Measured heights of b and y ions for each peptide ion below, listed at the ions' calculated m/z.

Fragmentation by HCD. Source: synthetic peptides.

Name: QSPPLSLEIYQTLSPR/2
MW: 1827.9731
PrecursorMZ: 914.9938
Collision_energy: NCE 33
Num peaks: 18
175.119 7 y1
216.098 4 b2
272.172 8 y2
313.151 3 b3
359.204 11 y3
472.288 2 y4
573.336 6 y5
701.394 8 y6
758.922 5 y13 2+
807.448 100 y14 2+
864.457 25 y7
977.541 18 y8
1106.584 30 y9
1219.668 15 y10
1306.700 32 y11
1419.784 9 y12
1516.837 24 y13
1613.890 9 y14

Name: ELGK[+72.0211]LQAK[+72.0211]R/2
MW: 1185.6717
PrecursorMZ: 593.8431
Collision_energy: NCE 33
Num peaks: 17
175.119 20 y1
243.134 6 b2
287.669 1 y4 2+
300.155 9 b3
344.211 1 y5 2+
375.235 11 y2
444.269 3 y6 2+
446.272 34 y3
472.780 1 y7 2+
500.271 4 b4
529.322 1 y8 2+
574.331 64 y4
613.356 1 b5
687.415 100 y5
887.531 11 y6
944.552 64 y7
1057.636 1 y8

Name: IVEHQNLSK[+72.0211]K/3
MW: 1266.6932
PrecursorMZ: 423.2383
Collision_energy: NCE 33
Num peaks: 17
147.113 40 y1
213.160 12 b2
240.134 4 b4 2+
347.229 55 y2
395.227 6 y6 2+
434.261 78 y3
463.756 100 y7 2+
479.261 4 b4
528.278 19 y8 2+
547.345 26 y4
577.812 32 y9 2+
607.320 5 b5
661.388 50 y5
721.363 16 b6
789.446 54 y6
926.505 18 y7
1055.548 5 y8

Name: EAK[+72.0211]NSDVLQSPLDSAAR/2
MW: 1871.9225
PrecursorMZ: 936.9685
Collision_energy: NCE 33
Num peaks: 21
175.119 23 y1
201.087 2 b2
246.156 7 y2
317.193 6 y3
401.203 39 b3
404.225 47 y4
515.246 3 b4
519.252 9 y5
529.262 4 b9 2+
632.336 2 y6
717.305 3 b6
729.389 71 y7
816.421 98 y8
929.457 4 b8
944.480 63 y9
1057.564 100 y10
1156.632 37 y11
1271.659 31 y12
1354.685 6 b12
1358.691 39 y13
1472.734 40 y14

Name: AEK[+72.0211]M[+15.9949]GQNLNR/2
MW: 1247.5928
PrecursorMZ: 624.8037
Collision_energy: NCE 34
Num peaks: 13
175.119 16 y1
201.087 14 b2
289.162 24 y2
401.203 38 b3
402.246 15 y3
424.706 2 y7 2+
516.289 24 y4
524.764 17 y8 2+
548.238 2 b4
644.347 8 y5
701.369 100 y6
848.404 41 y7
1048.520 14 y8